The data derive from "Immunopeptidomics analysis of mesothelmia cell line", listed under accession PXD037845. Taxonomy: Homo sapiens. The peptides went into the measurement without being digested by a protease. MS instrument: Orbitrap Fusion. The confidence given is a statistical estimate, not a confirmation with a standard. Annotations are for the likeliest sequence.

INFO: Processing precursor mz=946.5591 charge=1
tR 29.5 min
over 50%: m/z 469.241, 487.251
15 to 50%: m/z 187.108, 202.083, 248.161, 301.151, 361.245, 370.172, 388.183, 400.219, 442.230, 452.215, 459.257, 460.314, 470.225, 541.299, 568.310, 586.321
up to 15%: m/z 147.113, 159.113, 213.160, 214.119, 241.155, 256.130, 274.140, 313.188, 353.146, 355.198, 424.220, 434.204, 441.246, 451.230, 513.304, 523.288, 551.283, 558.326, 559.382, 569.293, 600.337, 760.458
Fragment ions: y1 +K at 147.113 | y2 +T at 248.161 | y3 +I at 361.245 | y4 +V at 460.314 | y5 +V at 559.382 | y7 +SN at 760.458 | b2 +SV at 187.108 | b3 +S at 274.140 | b4 +N at 388.183 | b5 +V at 487.251 | b6 +V at 586.321 | b4-H2O at 370.172 | b5-H2O at 469.241 | b5-NH3 at 470.225 | b6-H2O at 568.310 | b6-NH3 at 569.293 | a2 at 159.113 | a5 at 459.257 | a6 at 558.326 | internal-SN at 202.083 | internal-VI at 213.160 | internal-NV at 214.119 | internal-VSN at 301.151 | internal-NVV at 313.188 | internal-VSNV at 400.219
Best match: SVSNVVITK - confident, 99%
PTMs: none; Monoisotopic mass: 945.5495 Da; Error: +2.5 ppm; Intensity explained: 80%; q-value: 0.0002; From protein: Epidermal growth factor receptor substrate 15 (EPS15, P42566); Measured neutral mass: 945.552 Da; Order not shown by the fragments: S1-V2